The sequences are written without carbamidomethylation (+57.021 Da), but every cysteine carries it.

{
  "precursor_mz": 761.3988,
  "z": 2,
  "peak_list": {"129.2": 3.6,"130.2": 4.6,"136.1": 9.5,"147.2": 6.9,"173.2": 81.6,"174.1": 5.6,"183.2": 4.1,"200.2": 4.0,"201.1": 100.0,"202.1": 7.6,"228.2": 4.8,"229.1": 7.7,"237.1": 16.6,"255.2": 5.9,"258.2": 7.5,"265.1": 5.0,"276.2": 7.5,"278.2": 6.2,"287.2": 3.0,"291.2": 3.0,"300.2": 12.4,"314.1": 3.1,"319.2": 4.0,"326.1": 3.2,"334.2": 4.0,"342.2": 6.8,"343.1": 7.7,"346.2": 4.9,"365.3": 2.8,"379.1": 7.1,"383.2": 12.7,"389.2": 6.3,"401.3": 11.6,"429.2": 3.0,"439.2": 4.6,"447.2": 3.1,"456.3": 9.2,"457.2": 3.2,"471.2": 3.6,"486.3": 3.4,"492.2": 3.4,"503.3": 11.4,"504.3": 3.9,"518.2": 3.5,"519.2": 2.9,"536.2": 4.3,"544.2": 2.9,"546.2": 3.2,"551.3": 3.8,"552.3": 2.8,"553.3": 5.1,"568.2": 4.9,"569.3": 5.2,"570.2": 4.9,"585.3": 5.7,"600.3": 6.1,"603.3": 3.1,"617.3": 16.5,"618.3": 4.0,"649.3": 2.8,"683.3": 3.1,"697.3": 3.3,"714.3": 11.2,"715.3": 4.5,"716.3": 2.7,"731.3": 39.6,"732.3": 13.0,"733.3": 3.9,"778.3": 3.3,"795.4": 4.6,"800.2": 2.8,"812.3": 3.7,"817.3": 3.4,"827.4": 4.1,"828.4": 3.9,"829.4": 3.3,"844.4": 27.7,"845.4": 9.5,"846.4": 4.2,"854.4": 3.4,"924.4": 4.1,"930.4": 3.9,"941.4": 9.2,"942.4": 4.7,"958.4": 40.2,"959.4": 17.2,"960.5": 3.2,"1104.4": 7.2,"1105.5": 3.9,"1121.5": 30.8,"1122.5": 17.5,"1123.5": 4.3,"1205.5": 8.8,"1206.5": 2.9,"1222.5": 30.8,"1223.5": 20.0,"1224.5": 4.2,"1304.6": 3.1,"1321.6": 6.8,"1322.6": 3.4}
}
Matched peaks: {"y1": 147.2, "y2": 276.2, "y3": 389.2, "y4": 503.3, "y5": 617.3, "y6": 731.3, "y7": 844.4, "y8": 958.4, "y9": 1121.5, "y10": 1222.5, "y11": 1321.6, "b2": 201.1, "b3": 300.2, "b4": 401.3, "y1-H2O": 129.2, "y2-H2O": 258.2, "y4-NH3": 486.3, "y5-NH3": 600.3, "y6-NH3": 714.3, "y8-NH3": 941.4, "y10-NH3": 1205.5, "b2-H2O": 183.2, "b4-H2O": 383.2, "b5-H2O": 546.2, "a2": 173.2, "a5": 536.2, "imm Y": 136.1, "y4 iso1": 504.3, "y5 iso1": 618.3, "y6-NH3 iso1": 715.3, "y6 iso1": 732.3, "y7 iso1": 845.4, "y8-NH3 iso1": 942.4, "y8 iso1": 959.4, "y9 iso1": 1122.5, "y10-NH3 iso1": 1206.5, "y10 iso1": 1223.5, "y11 iso1": 1322.6}
Best candidate: SLVTYNLNNNLEK 99%
Modifications: none; Monoisotopic mass: 1520.7835 Da; Explained intensity: 69%; Bond coverage: 11 of 12; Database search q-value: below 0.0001; Protein match: Periplasmic protein TonB links inner and outer membranes-like (Tery_2593, Q111N4); Protein's organism: Trichodesmium erythraeum; Stretches of unproven order: S1-L2

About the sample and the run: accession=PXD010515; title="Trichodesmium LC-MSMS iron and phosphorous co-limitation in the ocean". The sample was taken from Trichodesmium erythraeum IMS101. Experimental condition: strain: IMS101. The proteins underwent trypsin digestion. The mass spectrometer was Orbitrap Fusion. Low-resolution MS/MS; allow 0.5 m/z on fragment masses.